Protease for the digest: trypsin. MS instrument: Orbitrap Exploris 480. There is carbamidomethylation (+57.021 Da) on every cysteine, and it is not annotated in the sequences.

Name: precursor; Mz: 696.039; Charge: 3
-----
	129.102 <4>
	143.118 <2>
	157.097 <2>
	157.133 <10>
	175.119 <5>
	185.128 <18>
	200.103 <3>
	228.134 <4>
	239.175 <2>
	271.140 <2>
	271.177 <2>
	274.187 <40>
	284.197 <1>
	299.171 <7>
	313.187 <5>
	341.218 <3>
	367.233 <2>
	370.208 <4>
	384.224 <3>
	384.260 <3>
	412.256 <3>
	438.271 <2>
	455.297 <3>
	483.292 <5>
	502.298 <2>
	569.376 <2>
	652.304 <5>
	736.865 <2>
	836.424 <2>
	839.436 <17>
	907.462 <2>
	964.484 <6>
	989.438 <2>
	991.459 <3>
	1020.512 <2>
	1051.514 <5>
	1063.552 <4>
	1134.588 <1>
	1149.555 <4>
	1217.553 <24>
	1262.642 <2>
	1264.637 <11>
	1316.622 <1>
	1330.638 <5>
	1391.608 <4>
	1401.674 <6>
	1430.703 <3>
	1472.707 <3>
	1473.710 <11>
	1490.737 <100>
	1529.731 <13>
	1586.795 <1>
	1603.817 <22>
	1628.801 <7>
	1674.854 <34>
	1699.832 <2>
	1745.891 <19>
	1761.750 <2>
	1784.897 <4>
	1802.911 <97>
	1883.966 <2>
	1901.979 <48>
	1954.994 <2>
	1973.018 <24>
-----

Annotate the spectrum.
{"175.119": "y1", "274.187": "y2", "502.298": "y4", "839.436": "y7", "1051.514": "y9", "1264.637": "y11", "1490.737": "y13", "1603.817": "y14", "1674.854": "y15", "1745.891": "y16", "1802.911": "y17", "1901.979": "y18", "1973.018": "y19", "185.128": "b2", "284.197": "b3", "341.218": "b4", "412.256": "b5", "483.292": "b6", "1473.710": "y13-NH3", "736.865": "y13-H2O^2+", "1586.795": "y14-NH3", "1784.897": "y17-H2O", "1883.966": "y18-H2O", "1954.994": "y19-H2O", "157.133": "a2", "384.260": "a5", "455.297": "a6", "129.102": "internal VG-CO", "157.097": "internal VG", "200.103": "internal GAA", "228.134": "internal AVG", "299.171": "internal AVGA", "313.187": "internal GAAI", "652.304": "internal PEGRPD"}

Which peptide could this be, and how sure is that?
IAVGAAIPEGRPDHAEIDVR (99%)

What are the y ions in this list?
y1, y2, y4, y7, y9, y11, y13, y14, y15, y16, y17, y18 and y19.

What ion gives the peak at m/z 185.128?
The identity of the m/z 185.128 peak is b2: the first 2 residues (IA), charge 1+.

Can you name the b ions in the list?
b2, b3, b4, b5 and b6.